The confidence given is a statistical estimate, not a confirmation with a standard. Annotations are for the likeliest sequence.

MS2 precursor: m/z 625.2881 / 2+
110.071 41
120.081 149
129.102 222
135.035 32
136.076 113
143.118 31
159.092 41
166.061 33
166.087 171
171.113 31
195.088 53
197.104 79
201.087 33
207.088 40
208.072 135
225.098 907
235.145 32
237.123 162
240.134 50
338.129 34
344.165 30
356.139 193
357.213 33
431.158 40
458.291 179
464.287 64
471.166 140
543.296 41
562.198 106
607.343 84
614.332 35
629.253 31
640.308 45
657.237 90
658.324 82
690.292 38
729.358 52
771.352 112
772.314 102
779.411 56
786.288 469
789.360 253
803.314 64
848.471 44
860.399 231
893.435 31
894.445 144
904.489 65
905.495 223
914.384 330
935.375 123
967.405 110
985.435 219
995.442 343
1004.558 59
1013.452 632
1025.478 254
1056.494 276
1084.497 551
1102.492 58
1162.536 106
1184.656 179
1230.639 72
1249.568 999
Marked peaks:
166.087,y(1)
237.123,y(2)
464.287,y(4)
779.411,y(6)
894.445,y(7)
1025.478,y(8)
1162.536,y(9)
225.098,b(2)
356.139,b(3)
471.166,b(4)
786.288,b(6)
914.384,b(7)
1013.452,b(8)
1084.497,b(9)
207.088,b(2)-H2O
338.129,b(3)-H2O
995.442,b(8)-H2O
197.104,a(2)
1056.494,a(9)
1249.568,parent
143.118,internal VA-CO
171.113,internal VA
357.213,internal EKV
431.158,internal DWE
543.296,internal WEKV
562.198,internal MDWE
110.071,imm H
120.081,imm F
159.092,imm W
First choice: SHMDWEKVAF
Chance of being right: 0.99
Other contenders: none
Mass error: +1.5 ppm
Bond coverage: 8 of 9
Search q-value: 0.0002
Protein: Nucleolar transcription factor 1 (UBTF, P17480)
Residues: 51-60
Taxon: Homo sapiens
Measured neutral mass: 1248.562 Da

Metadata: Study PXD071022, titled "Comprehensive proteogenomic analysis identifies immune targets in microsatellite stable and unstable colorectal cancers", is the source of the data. Sample species: Homo sapiens. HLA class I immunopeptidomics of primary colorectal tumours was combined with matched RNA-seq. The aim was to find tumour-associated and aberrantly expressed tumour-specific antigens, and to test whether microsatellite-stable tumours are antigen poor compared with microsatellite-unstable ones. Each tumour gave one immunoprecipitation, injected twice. The sample: material: primary tumor tissue (colon); clinical group: colorectal adenocarcinoma; extract: HLA class I peptides (W6/32 immunoprecipitation). No enzymatic digestion preceded the measurement of these peptides. The peptides were measured on Orbitrap Ascend.